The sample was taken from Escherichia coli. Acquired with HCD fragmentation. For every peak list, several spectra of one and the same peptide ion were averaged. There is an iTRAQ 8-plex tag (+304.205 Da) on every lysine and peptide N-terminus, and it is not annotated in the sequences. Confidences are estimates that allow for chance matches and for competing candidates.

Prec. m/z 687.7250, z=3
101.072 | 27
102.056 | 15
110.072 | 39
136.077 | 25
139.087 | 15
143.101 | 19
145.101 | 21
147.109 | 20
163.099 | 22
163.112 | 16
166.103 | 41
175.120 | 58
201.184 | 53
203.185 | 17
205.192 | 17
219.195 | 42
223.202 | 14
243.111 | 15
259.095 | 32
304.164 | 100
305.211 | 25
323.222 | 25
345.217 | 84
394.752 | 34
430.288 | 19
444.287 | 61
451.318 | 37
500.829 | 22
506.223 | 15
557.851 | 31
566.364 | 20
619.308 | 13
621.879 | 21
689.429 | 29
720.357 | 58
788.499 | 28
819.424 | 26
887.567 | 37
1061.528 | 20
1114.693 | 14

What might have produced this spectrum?
RIDVVINQVTISDER [very strong]

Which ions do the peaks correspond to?
304.164: y2; 345.217: b3++; 444.287: b5++; 175.120: y1; 720.357: y6; 887.567: b5; 394.752: b4++; 557.851: b7++; 689.429: b3; 788.499: b4; 101.072: immonium Q; 819.424: y7; 305.211: whole tag; 500.829: b6++; 621.879: b8++; 1061.528: y9; 102.056: immonium E; 506.223: y4; 243.111: internal-NQ; 1114.693: b7; 619.308: y5

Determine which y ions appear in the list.
y1, y2, y4, y5, y6, y7 and y9.

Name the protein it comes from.
L-cystine-binding protein TcyJ (tcyJ, P0AEM9), residues 100 to 114.

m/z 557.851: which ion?
m/z 557.851: b7++, the first 7 residues (RIDVVIN), charge 2+.

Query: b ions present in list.
b3, b4, b5, b6, b7 and b8.